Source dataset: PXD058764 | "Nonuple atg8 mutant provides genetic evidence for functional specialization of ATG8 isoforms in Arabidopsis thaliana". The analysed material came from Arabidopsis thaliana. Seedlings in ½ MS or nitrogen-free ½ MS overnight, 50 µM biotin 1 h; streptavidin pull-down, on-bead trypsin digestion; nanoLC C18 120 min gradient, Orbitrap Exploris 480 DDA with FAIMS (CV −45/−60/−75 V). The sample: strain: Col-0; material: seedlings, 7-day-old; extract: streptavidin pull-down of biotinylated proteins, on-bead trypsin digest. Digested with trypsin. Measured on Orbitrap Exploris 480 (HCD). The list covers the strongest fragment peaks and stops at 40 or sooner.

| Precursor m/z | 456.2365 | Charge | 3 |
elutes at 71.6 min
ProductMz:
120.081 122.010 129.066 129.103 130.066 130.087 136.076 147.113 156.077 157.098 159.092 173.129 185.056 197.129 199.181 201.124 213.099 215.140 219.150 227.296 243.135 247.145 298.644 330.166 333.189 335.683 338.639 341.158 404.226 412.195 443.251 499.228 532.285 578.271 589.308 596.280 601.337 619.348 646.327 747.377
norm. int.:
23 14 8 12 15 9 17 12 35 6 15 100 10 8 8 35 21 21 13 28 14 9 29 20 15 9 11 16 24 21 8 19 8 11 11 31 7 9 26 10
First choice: SLELLTNPSAGAGH (confidence 99%)
Chemical formula: C58H95N17O21 | Precursor error: -0.9 ppm | Matched intensity: 55% | Bonds covered: 9 of 13 | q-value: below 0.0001 | Precursor neutral mass: 1365.688 Da
Interpreted peaks: 173.129 a2, 201.124 b2, 156.077 y1, 596.280 y7, 298.644 y7++, 412.195 y5, 215.140 internal LT, 213.099 y2, 330.166 b3, 499.228 y6, 341.158 y4, 243.135 internal LE, 578.271 y7-H2O, 443.251 b4, 129.066 internal AG, 197.129 internal LT-H2O